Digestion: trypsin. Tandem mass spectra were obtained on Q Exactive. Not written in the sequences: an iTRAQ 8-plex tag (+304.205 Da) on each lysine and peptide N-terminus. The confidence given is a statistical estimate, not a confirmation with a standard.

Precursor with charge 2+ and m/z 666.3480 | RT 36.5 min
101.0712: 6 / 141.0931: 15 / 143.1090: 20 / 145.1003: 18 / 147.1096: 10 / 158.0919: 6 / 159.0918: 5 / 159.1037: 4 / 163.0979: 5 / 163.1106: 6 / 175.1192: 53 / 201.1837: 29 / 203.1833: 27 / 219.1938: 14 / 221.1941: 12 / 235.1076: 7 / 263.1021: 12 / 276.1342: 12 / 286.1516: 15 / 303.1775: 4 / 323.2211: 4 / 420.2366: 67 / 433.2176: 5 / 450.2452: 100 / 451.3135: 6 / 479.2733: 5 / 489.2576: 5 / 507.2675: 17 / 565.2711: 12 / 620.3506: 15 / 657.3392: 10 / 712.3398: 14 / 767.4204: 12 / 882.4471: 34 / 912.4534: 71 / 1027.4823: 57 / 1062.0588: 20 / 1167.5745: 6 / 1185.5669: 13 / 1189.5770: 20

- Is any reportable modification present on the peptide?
  Affirmative: deamidation on N1.

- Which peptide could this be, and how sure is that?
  {"N[Deamidated]SLFDFQR": "99%"}

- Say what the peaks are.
  101.0712: immonium Q | 158.0919: y1-NH3 | 175.1192: y1 | 235.1076: int FD-CO | 263.1021: int FD | 276.1342: int FQ | 286.1516: y2-NH3 | 303.1775: y2 | 420.2366: b1 | 433.2176: y3-NH3 | 450.2452: y3 | 479.2733: a2 | 489.2576: b2-H2O | 507.2675: b2 | 565.2711: y4 | 620.3506: b3 | 657.3392: precursor-H2O 2+ | 712.3398: y5 | 767.4204: b4 | 882.4471: b5 | 912.4534: y7

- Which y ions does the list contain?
  y1, y2, y3, y4, y5 and y7.

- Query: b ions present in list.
  b1, b2, b3, b4 and b5.

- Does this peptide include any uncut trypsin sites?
  No.

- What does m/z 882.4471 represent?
  The peak at m/z 882.4471 belongs to b5, i.e. the first 5 residues (NSLFD), charge 1+.